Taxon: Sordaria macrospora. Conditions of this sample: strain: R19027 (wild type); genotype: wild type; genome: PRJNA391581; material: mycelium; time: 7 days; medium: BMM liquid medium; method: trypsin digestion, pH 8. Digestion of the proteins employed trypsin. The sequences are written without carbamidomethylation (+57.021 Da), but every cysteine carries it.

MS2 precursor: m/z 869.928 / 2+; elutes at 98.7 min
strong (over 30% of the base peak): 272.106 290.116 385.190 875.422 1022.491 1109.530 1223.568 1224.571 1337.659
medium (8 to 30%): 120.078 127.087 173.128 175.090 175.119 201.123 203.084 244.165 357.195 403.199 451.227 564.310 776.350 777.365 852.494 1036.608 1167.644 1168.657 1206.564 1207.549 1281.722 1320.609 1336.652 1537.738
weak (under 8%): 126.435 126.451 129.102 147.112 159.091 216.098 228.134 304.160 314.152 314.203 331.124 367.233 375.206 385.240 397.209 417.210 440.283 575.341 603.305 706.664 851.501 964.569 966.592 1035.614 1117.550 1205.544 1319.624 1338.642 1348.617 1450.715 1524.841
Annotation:
m/z 175.119: y1
m/z 304.160: y2
m/z 451.227: y3
m/z 564.310: y4
m/z 776.350: y6
m/z 875.422: y7
m/z 1022.491: y8
m/z 1109.530: y9
m/z 1223.568: y10
m/z 1336.652: y11
m/z 203.084: b2
m/z 290.116: b3
m/z 403.199: b4
m/z 1205.544: y10-H2O
m/z 1319.624: y11-NH3
m/z 272.106: b3-H2O
m/z 385.190: b4-H2O
m/z 175.090: a2
m/z 375.206: a4
m/z 173.128: internal SI-CO
m/z 201.123: internal SI
m/z 228.134: internal LN
m/z 120.078: imm(F)
m/z 1224.571: y10 isotope
Candidate peptides:
1) AMSILNSFVN(-17.03)DIFER	favoured